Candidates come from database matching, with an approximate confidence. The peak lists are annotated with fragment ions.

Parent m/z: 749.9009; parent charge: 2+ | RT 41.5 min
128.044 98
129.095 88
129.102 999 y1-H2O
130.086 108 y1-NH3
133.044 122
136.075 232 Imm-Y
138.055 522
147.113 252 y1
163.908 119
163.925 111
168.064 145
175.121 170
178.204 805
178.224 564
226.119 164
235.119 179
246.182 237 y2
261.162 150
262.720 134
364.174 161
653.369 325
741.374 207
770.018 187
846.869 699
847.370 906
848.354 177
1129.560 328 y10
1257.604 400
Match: KLQSTTVMNSYVK - fairly high, 90%
Formula: C65H111N17O21S | Explained intensity: 25% | Bonds covered: 3 of 12 | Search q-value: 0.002 | Residues whose order the peaks leave open: K1-Q3, S4-Y11

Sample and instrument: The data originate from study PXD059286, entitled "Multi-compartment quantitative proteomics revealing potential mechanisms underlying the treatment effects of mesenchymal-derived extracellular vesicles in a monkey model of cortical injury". Source organism: Macaca mulatta. Experimental condition: material: depleted plasma; health: cortical injury of primary motor cortex; time: 14 days after injury (before second infusion). Cleavage enzyme: trypsin. The instrument in this experiment was Orbitrap Fusion Lumos; ions were fragmented by HCD.